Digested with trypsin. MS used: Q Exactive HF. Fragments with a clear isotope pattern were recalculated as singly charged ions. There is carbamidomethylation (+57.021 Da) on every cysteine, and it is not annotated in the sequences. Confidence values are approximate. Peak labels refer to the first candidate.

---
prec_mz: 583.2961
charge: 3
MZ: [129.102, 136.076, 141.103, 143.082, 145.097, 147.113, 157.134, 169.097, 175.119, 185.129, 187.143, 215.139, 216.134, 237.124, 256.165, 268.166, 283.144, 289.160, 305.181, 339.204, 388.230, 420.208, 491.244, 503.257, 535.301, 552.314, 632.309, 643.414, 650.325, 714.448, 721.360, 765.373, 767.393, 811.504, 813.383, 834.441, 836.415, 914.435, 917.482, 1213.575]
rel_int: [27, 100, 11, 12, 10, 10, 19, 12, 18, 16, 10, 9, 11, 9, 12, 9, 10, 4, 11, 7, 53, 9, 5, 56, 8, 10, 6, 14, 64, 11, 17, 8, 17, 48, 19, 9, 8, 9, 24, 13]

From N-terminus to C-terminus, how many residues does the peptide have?
Length: 16 residues.

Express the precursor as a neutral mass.
Result 1746.866 Da; calc: (m/z − 1.00728) × 3.

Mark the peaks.
175.12: y1 +R, 289.16: y2 +N, 388.23: y3 +V, 503.26: y4 +D, 650.33: y5 +F, 813.38: y6 +Y, 914.44: y7 +T, 1213.58: y10 +GEL, 143.08: b2 +AA, 256.17: b3 +L, 535.30: b6 +AAH, 721.36: b8 +GE, 834.44: b9 +L, 632.31: y5-H2O, 917.48: b10-H2O, 157.13: int AL-CO, 185.13: int AL, 187.14: int LT-CO, 215.14: int LT, 136.08: Y immonium

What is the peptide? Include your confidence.
1) AALAAHGELTYFDVNR - very strong, 99%